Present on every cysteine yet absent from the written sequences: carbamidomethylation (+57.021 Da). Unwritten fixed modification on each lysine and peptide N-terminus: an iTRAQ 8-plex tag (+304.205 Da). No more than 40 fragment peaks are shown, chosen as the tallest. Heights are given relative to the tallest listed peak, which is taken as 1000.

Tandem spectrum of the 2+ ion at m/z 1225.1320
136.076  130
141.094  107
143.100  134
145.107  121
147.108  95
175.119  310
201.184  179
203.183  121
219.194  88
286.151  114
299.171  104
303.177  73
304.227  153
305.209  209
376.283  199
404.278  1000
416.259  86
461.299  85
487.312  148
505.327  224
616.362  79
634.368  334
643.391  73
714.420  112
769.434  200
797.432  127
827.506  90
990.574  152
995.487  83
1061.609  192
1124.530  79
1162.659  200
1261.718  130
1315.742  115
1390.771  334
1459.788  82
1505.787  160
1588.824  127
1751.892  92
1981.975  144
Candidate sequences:
1. VTEYM(+15.99)DEVTAYIANIIQR | very strong
Mods: oxidation on M5 | Elemental formula: C101[13C]7H173N26[15N]O35S | Error: -0.8 ppm | Intensity explained: 79% | Bonds covered: 16 of 17 | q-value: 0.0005 | Measured neutral mass: 2448.249 Da | Order not shown by the fragments: N14-I15
Explained peaks:
136.076 immonium Y
175.119 y1
286.151 y2-NH3
299.171 IAN internal
303.177 y2
305.209 cleaved tag
376.283 a1
404.278 b1
416.259 y3
487.312 b2-H2O
505.327 b2
616.362 b3-H2O
634.368 b3
643.391 y5
714.420 y6
769.434 a4
797.432 b4
827.506 y7
990.574 y8
1061.609 y9
1124.530 b7-CH4SO
1162.659 y10
1261.718 y11
1390.771 y12
1505.787 y13
1588.824 y14-CH4SO
1751.892 y15-CH4SO
1981.975 y17-CH4SO

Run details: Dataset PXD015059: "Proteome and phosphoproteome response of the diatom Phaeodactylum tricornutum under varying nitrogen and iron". The origin of the sample is Phaeodactylum tricornutum. Sample conditions: material: cells. The sample was digested using trypsin. Analysis was carried out on LTQ Orbitrap Velos.